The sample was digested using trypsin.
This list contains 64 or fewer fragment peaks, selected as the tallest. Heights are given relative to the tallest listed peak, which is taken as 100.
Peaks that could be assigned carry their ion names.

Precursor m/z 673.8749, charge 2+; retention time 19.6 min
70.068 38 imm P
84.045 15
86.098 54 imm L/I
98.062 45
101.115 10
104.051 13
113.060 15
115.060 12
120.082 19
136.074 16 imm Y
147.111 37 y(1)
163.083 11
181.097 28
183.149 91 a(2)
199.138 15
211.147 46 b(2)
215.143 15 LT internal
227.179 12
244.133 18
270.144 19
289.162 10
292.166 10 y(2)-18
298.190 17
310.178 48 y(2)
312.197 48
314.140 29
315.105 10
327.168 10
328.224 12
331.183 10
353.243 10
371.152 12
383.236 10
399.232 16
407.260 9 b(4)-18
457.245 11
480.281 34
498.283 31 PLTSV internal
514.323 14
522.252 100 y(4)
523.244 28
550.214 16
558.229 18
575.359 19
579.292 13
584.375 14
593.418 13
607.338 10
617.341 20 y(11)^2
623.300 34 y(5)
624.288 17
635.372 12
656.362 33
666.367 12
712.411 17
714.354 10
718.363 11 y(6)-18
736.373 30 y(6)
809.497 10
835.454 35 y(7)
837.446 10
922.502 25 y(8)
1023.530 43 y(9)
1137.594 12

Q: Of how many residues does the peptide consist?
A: Its length is 12 residues.

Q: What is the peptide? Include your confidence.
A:
1) IPLTSVITPDYK (90%)

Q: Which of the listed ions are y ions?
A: y1, y2, y4, y5, y6, y7, y8, y9 and y11.

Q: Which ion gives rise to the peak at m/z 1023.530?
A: The peak at m/z 1023.530 comes from y(9), that is, the last 9 residues (TSVITPDYK), charge 1+.

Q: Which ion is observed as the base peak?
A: At m/z 522.252: y(4), corresponding to the last 4 residues (PDYK), charge 1+.